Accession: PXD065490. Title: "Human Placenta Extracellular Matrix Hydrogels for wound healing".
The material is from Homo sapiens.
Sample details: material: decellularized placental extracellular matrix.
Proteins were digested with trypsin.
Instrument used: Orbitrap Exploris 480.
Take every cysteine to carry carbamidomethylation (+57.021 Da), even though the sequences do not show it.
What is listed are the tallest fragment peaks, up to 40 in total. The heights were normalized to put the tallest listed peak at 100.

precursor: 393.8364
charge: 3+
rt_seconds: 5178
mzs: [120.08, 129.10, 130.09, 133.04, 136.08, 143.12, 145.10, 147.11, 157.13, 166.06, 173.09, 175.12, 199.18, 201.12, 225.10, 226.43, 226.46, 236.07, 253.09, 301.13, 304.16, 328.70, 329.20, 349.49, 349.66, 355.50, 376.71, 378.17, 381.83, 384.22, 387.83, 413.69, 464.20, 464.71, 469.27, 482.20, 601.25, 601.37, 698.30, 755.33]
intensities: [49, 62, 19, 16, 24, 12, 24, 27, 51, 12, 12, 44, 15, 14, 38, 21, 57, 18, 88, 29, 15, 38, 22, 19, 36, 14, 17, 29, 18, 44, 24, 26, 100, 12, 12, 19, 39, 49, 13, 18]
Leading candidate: DHTAGPHCER
Confidence in the match: 0.99
Modified residues: only the fixed ones | Monoisotopic mass: 1178.4887 Da | Mass error: -1.1 ppm | Intensity explained: 49% | Taxon: Homo sapiens | Stretches of unproven order: none
Labelled peaks:
* 175.12 = y1 +R
* 304.16 = y2 +E
* 464.20 = y3 +C
* 601.25 = y4 +H
* 301.13 = y4(2+)
* 698.30 = y5 +P
* 349.66 = y5(2+)
* 755.33 = y6 +G
* 378.17 = y6(2+)
* 413.69 = y7(2+) +A
* 355.50 = y9(3+) +HT
* 253.09 = b2 +DH
* 482.20 = b5 +TAG
* 225.10 = a2
* 387.83 = precursor-H2O(3+)
* 145.10 = int. TA-CO
* 173.09 = int. TA
* 133.04 = C(cam) immonium